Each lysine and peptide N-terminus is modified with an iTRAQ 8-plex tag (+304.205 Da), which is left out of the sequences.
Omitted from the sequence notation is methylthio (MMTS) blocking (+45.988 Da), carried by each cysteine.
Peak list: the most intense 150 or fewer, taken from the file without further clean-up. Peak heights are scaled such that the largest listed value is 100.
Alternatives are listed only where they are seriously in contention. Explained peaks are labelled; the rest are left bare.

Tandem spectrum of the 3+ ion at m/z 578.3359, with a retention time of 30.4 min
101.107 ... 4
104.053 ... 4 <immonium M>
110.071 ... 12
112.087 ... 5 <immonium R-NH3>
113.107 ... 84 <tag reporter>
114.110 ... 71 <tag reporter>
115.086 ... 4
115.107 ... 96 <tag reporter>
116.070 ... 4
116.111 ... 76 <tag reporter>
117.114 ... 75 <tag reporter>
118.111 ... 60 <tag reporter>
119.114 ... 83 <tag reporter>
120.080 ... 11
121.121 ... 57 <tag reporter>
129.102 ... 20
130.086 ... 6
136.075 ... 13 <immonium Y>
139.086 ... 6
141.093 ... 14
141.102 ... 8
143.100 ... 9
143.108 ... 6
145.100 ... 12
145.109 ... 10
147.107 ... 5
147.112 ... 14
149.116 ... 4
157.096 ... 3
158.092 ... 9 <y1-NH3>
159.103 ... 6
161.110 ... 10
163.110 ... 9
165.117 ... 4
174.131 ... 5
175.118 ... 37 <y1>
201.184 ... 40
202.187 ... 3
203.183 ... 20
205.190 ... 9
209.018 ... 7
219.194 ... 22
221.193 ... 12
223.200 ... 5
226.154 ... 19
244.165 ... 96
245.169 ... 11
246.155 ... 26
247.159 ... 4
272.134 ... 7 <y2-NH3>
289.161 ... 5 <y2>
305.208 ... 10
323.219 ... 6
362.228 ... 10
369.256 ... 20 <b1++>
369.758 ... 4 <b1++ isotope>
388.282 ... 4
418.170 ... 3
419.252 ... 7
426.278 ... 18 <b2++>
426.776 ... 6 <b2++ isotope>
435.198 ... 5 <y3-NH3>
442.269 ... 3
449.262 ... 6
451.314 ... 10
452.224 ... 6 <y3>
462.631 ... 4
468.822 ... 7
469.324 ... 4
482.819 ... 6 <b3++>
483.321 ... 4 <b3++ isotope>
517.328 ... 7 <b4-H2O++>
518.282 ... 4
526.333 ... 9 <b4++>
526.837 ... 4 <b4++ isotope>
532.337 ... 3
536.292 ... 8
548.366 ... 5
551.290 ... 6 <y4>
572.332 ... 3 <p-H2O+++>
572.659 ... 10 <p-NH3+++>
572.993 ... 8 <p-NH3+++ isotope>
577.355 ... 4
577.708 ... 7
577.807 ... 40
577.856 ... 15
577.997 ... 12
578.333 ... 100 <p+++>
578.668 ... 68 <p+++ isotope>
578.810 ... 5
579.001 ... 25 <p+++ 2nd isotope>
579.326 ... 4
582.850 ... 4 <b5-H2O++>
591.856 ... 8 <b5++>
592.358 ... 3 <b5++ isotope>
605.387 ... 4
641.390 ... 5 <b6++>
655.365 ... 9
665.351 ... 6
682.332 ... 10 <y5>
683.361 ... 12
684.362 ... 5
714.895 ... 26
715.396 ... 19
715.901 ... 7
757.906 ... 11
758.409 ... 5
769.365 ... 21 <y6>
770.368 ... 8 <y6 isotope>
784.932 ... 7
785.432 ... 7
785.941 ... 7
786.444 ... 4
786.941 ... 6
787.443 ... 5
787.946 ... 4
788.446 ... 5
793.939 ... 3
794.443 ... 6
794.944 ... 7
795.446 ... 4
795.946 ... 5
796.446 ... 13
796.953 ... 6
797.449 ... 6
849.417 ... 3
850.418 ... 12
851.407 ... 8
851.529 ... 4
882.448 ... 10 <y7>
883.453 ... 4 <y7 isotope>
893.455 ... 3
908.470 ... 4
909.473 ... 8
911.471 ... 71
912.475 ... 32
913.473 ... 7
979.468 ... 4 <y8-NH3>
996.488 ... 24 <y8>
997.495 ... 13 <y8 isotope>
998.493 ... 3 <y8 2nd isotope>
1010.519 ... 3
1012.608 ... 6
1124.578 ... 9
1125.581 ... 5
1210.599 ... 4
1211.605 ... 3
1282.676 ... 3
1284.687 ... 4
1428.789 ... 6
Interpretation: KNLSMVYNR (0.99)
Modified residues: only the fixed ones
Monoisotopic mass: 1731.9915 Da
Matched intensity: 52%
Precursor neutral mass: 1731.986 Da

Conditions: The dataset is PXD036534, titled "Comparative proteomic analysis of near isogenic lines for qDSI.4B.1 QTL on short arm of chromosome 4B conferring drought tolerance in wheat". Sample organism: Triticum aestivum. Near-isogenic wheat lines differing at the drought tolerance QTL qDSI.4B.1 on chromosome 4BS (tolerant versus susceptible isolines) were grown under well-watered or drought stress conditions, and flag leaves were sampled 7 days after anthesis. Leaf proteomes were compared by iTRAQ 8-plex labelling to find proteins behind the tolerance, with three biological replicates. Flag leaf protein extracted in SDS buffer, chloroform/methanol precipitated, trypsin digested, reduced/alkylated (TCEP/MMTS), iTRAQ 8-plex labelled and pooled; high-pH C18 fractionation into 12 fractions; nanoLC C18 on Q Exactive HF, data-dependent MS/MS. Proteins were cut into peptides with trypsin. The instrument used was Q Exactive HF.